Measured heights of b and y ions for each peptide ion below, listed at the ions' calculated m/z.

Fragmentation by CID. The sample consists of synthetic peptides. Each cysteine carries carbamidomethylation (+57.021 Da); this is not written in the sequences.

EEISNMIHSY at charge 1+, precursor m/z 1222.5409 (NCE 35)
BEGIN PEAKS
(406.172 32%) [y3]
(519.256 8%) [y4]
(573.251 2%) [b5]
(650.297 6%) [y5]
(704.292 15%) [b6]
(764.340 7%) [y6]
(817.376 14%) [b7]
(851.372 18%) [y7]
(954.435 78%) [b8]
(964.456 20%) [y8]
(1041.467 100%) [b9]
(1093.498 6%) [y9]
END PEAKS

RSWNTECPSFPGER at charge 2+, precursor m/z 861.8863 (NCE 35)
BEGIN PEAKS
(304.162 1%) [y2]
(395.198 2%) [y7++]
(430.220 4%) [b3]
(458.236 30%) [y4]
(516.222 1%) [b8++]
(544.263 4%) [b4]
(559.738 1%) [b9++]
(605.304 13%) [y5]
(645.310 7%) [b5]
(692.336 5%) [y6]
(740.320 24%) [y12++]
(774.353 85%) [b6]
(789.389 40%) [y7]
(934.384 35%) [b7]
(949.420 100%) [y8]
(1031.436 2%) [b8]
(1078.462 15%) [y9]
(1118.468 19%) [b9]
(1179.510 14%) [y10]
(1265.537 87%) [b10]
(1293.553 6%) [y11]
(1419.611 5%) [b12]
(1479.632 13%) [y12]
(1548.654 55%) [b13]
(1566.664 31%) [y13]
END PEAKS

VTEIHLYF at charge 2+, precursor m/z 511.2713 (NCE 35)
BEGIN PEAKS
(166.086 36%) [y1]
(201.123 8%) [b2]
(329.150 6%) [y2]
(330.166 3%) [b3]
(428.732 37%) [b7++]
(442.234 3%) [y3]
(443.250 2%) [b4]
(461.737 4%) [y7++]
(579.293 5%) [y4]
(580.309 4%) [b5]
(692.377 7%) [y5]
(693.393 8%) [b6]
(821.419 27%) [y6]
(856.456 100%) [b7]
(922.467 7%) [y7]
END PEAKS

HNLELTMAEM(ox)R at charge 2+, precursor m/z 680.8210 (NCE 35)
BEGIN PEAKS
(252.109 48%) [b2]
(322.154 19%) [y2]
(365.193 19%) [b3]
(451.197 11%) [y3]
(494.236 30%) [b4]
(522.234 26%) [y4]
(607.320 30%) [b5]
(612.292 4%) [y10++]
(653.275 37%) [y5]
(708.367 11%) [b6]
(754.322 52%) [y6]
(839.408 11%) [b7]
(867.406 48%) [y7]
(910.445 15%) [b8]
(996.449 67%) [y8]
(1039.488 26%) [b9]
(1109.533 100%) [y9]
(1186.523 7%) [b10]
(1223.576 56%) [y10]
END PEAKS

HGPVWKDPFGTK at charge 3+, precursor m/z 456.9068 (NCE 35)
BEGIN PEAKS
(147.113 2%) [y1]
(195.088 6%) [b2]
(248.160 1%) [y2]
(275.155 9%) [y5++]
(289.148 2%) [b5++]
(305.182 4%) [y3]
(332.669 4%) [y6++]
(353.195 3%) [b6++]
(391.209 24%) [b4]
(396.716 11%) [y7++]
(410.709 100%) [b7++]
(452.250 4%) [y4]
(489.756 4%) [y8++]
(532.769 4%) [b9++]
(549.303 81%) [y5]
(561.280 3%) [b10++]
(577.288 34%) [b5]
(587.816 4%) [y10++]
(611.804 9%) [b11++]
(616.327 19%) [y11++]
(664.330 37%) [y6]
(705.383 5%) [b6]
(792.425 8%) [y7]
(820.410 2%) [b7]
(978.504 1%) [y8]
END PEAKS

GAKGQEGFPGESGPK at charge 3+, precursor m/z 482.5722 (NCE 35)
BEGIN PEAKS
(257.161 4%) [b3]
(336.172 100%) [y7++]
(388.219 47%) [y4]
(409.706 6%) [y8++]
(436.717 4%) [b9++]
(465.227 3%) [b10++]
(571.283 2%) [b6]
(574.283 3%) [y6]
(601.775 1%) [b13++]
(628.305 2%) [b7]
(659.325 2%) [y13++]
(671.336 53%) [y7]
(775.373 33%) [b8]
END PEAKS

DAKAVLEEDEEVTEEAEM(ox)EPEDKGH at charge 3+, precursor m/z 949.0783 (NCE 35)
BEGIN PEAKS
(315.166 1%) [b3]
(341.193 6%) [y3]
(386.203 13%) [b4]
(456.220 5%) [y4]
(479.700 2%) [y8++]
(485.272 14%) [b5]
(486.238 4%) [b9++]
(544.222 1%) [y9++]
(579.740 5%) [y10++]
(585.263 3%) [y5]
(598.356 10%) [b6]
(615.280 3%) [b11++]
(664.814 3%) [b12++]
(682.315 29%) [y6]
(708.783 3%) [y12++]
(715.338 4%) [b13++]
(727.398 10%) [b7]
(759.307 6%) [y13++]
(808.841 7%) [y14++]
(811.358 8%) [y7]
(844.381 5%) [b15++]
(856.441 7%) [b8]
(873.362 10%) [y15++]
(879.899 9%) [b16++]
(937.883 9%) [y16++]
(958.393 6%) [y8]
(971.468 5%) [b9]
(995.397 12%) [y17++]
(1059.918 25%) [y18++]
(1082.460 4%) [b19++]
(1087.436 8%) [y9]
(1100.511 4%) [b10]
(1124.440 41%) [y19++]
(1158.473 10%) [y10]
(1180.982 100%) [y20++]
(1195.507 2%) [b21++]
(1229.553 6%) [b11]
(1230.516 69%) [y21++]
(1253.021 5%) [b22++]
(1266.034 75%) [y22++]
(1287.516 6%) [y11]
(1317.068 3%) [b23++]
(1328.622 7%) [b12]
(1330.082 3%) [y23++]
(1345.579 15%) [b24++]
(1416.558 3%) [y12]
(1429.669 3%) [b13]
(1517.606 7%) [y13]
(1558.712 3%) [b14]
(1687.755 2%) [b15]
(1758.792 2%) [b16]
END PEAKS

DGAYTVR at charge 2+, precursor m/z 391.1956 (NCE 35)
BEGIN PEAKS
(173.056 22%) [b2]
(175.119 4%) [y1]
(244.093 52%) [b3]
(269.653 8%) [y4++]
(274.187 8%) [y2]
(305.171 4%) [y5++]
(333.682 2%) [y6++]
(375.235 54%) [y3]
(407.156 17%) [b4]
(508.204 7%) [b5]
(538.298 100%) [y4]
(609.336 12%) [y5]
END PEAKS

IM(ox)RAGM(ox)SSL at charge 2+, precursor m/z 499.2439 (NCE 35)
BEGIN PEAKS
(219.134 16%) [y2]
(261.127 8%) [b2]
(306.166 14%) [y3]
(346.665 15%) [b6++]
(369.184 3%) [y7++]
(390.181 24%) [b7++]
(417.228 46%) [b3]
(433.697 100%) [b8++]
(442.702 27%) [y8++]
(453.201 5%) [y4]
(488.265 20%) [b4]
(510.223 4%) [y5]
(545.286 12%) [b5]
(581.260 19%) [y6]
(692.322 51%) [b6]
(737.361 62%) [y7]
(779.354 28%) [b7]
(866.386 12%) [b8]
(884.396 15%) [y8]
END PEAKS